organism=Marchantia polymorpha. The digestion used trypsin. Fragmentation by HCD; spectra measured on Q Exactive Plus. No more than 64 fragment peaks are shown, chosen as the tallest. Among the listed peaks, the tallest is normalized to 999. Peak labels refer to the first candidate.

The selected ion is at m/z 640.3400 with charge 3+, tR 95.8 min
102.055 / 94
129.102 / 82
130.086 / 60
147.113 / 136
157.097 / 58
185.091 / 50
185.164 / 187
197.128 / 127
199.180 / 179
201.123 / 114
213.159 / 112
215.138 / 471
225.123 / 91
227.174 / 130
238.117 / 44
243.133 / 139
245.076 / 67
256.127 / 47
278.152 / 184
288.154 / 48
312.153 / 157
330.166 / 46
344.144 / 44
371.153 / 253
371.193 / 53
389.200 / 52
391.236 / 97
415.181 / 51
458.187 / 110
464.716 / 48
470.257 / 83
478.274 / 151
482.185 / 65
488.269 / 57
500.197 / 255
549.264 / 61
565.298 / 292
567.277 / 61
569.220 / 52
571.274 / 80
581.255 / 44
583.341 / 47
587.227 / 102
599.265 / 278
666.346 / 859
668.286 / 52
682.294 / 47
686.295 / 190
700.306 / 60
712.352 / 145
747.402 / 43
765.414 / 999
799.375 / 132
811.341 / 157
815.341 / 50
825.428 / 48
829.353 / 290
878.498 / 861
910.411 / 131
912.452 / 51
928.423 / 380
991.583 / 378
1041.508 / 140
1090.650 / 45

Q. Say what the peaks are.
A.
m/z 102.055: a1
m/z 129.102: y1-H2O
m/z 130.086: y1-NH3
m/z 147.113: y1
m/z 157.097: int(SP-CO)
m/z 185.091: int(SP)
m/z 185.164: int(VI-CO)
m/z 199.180: int(II-CO)
m/z 201.123: int(IS)
m/z 213.159: int(VI)
m/z 215.138: a2
m/z 225.123: b2-H2O
m/z 227.174: int(II)
m/z 238.117: int(PSA-H2O)
m/z 243.133: b2
m/z 245.076: int(DE)
m/z 256.127: int(PSA)
m/z 278.152: y2
m/z 288.154: int(VTS)
m/z 312.153: b3-H2O
m/z 330.166: b3
m/z 344.144: int(DEV)
m/z 371.153: int(PSAD)
m/z 389.200: int(TSSL)
m/z 391.236: y3
m/z 415.181: int(ADEV)
m/z 500.197: int(PSADE)
m/z 565.298: y5
m/z 567.277: b6-H2O
m/z 599.265: int(PSADEV)
m/z 666.346: y6
m/z 700.306: b7
m/z 747.402: y7-H2O
m/z 765.414: y7
m/z 811.341: b8-H2O
m/z 829.353: b8
m/z 878.498: y8
m/z 910.411: b9-H2O
m/z 928.423: b9
m/z 991.583: y9
m/z 1041.508: b10
m/z 1090.650: y10

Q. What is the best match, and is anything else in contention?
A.
* EISPSADEVIIVTSSLMK - secure, 99%

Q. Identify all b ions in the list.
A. b2, b3, b7, b8, b9 and b10.

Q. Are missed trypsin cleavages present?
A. Zero.

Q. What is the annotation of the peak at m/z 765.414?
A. The ion observed at m/z 765.414 is y7. It represents the last 7 residues (VTSSLMK), charge 1+.

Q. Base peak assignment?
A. Peak m/z 765.414 -> y7: the last 7 residues (VTSSLMK), charge 1+.